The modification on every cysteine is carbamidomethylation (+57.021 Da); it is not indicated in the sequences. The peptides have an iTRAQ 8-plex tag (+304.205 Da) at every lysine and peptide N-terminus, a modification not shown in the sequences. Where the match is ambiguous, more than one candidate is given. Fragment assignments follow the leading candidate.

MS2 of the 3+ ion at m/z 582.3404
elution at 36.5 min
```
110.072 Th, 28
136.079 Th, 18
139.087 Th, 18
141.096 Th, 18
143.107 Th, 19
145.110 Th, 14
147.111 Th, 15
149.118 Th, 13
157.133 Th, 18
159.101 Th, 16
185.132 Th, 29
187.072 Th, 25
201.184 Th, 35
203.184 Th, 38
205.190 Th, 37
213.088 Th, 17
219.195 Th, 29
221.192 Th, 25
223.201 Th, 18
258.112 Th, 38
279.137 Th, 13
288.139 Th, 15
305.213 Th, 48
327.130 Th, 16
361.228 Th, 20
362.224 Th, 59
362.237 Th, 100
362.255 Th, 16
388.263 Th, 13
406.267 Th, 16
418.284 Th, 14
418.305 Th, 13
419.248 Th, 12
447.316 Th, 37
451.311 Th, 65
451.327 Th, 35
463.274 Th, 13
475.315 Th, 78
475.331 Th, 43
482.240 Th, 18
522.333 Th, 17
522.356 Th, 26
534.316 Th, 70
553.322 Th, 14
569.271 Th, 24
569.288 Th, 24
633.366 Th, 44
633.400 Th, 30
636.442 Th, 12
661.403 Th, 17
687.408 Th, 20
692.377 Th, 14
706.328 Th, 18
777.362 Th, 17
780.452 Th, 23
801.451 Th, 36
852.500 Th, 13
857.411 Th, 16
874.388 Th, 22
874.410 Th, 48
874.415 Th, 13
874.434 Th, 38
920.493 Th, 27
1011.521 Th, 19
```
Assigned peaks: b1 (362.237) | b3 (534.316) | y1 (451.311) | intact tag (305.213) | y9-NH3 2+ (633.366) | y2 (522.356) | b5 (780.452) | b7 (1011.521) | b2 (463.274)
Ranking:
- GTAVFACVIAK (prob. 99%)
Monoisotopic mass: 1744.0167 Da
Precursor error: -9.9 ppm
Backbone bonds with an ion: 7 of 10
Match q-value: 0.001
Protein: Titin (TTN, A0ABI8A553)
Protein positions: 13464-13474
Observed mass: 1743.999 Da

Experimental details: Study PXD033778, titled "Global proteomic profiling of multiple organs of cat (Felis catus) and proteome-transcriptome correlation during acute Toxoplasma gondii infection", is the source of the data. The specimen is from Felis catus. The sample: time: 7 days post-infection. Protein cleavage by trypsin. MS used: TripleTOF 5600.